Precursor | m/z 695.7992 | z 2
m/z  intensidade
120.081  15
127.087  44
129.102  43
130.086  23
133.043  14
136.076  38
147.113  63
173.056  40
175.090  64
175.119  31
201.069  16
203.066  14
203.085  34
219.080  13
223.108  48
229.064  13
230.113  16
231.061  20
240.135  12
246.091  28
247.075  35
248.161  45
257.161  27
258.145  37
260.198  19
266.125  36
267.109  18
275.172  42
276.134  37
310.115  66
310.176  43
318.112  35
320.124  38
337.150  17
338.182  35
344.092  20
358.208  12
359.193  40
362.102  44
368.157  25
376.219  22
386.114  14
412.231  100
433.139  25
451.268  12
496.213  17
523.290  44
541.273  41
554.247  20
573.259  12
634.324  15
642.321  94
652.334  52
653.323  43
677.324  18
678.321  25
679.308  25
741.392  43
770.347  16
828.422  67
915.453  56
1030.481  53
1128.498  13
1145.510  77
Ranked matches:
1) [Carbamyl]-AMDDSSVTEHQK [very strong]
Modifications: carbamylation on the N-terminus; Cleavages seen: 10 of 11; Organism: Homo sapiens; Observed mass: 1389.584 Da; Order not shown by the fragments: A1-M2
Peaks accounted for:
  147.113 y1
  275.172 y2
  412.231 y3
  541.273 y4
  642.321 y5
  741.392 y6
  828.422 y7
  915.453 y8
  1030.481 y9
  1145.510 y10
  573.259 y10++
  246.091 b2
  129.102 y1-H2O
  130.086 y1-NH3
  257.161 y2-H2O
  258.145 y2-NH3
  362.102 int. MDD
  368.157 int. TEH
  496.213 int. TEHQ

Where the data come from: Sample species: Homo sapiens. Experimental condition: clinical group: histologically normal; time: adult; material: monocytes; extract: basic reversed-phase peptide fractionation; method: basic reversed-phase fractionation, LTQ Orbitrap Elite; fraction: 05. The peptides result from digestion with trypsin. Precursors were fragmented using HCD.